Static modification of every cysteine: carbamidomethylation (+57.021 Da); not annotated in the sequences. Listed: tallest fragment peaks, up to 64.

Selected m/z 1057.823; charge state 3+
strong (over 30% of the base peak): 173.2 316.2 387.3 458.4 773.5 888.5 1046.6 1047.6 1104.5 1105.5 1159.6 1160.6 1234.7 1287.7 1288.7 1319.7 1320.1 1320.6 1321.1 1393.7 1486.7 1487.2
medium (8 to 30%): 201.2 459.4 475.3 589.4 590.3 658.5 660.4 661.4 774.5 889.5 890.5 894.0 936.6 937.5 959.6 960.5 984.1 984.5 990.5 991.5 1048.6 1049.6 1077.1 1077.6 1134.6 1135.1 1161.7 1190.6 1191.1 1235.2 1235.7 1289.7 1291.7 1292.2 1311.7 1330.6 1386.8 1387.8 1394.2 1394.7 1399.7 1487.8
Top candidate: HTSDFECINPESLENSDFLYDSLPITK
Match confidence: 90%
Competing matches: none in contention
Modifications: only the fixed ones | Molecular formula: C139H207N33O50S | Cleavages seen: 8 of 26 | Organism: Nitrosopumilus maritimus | Order taken from the database: H1-I8, P10-E11, S12-S16, D17-L19, S22-L23, P24-K27
Peak labels: 387.3 is y7^2+; 458.4 is y4; 459.4 is y4 isotope; 658.5 is y6; 773.5 is y7; 774.5 is y7 isotope; 936.6 is y8; 990.5 is b8; 991.5 is b8 isotope; 1104.5 is b9; 1105.5 is b9 isotope; 1191.1 is b20-H2O^2+; 1292.2 is b22-H2O^2+; 1311.7 is y11; 1330.6 is b11; 1399.7 is b12-H2O

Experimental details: Sample source (organism): Nitrosopumilus maritimus SCM1. Experimental condition: strain: SCM1; material: whole cells; medium: trace metal clean medium with 1 mM ammonia. The digest was prepared with trypsin. Note that the instrument was Orbitrap Fusion. Fragments were measured at unit resolution, so match them within 0.5 m/z.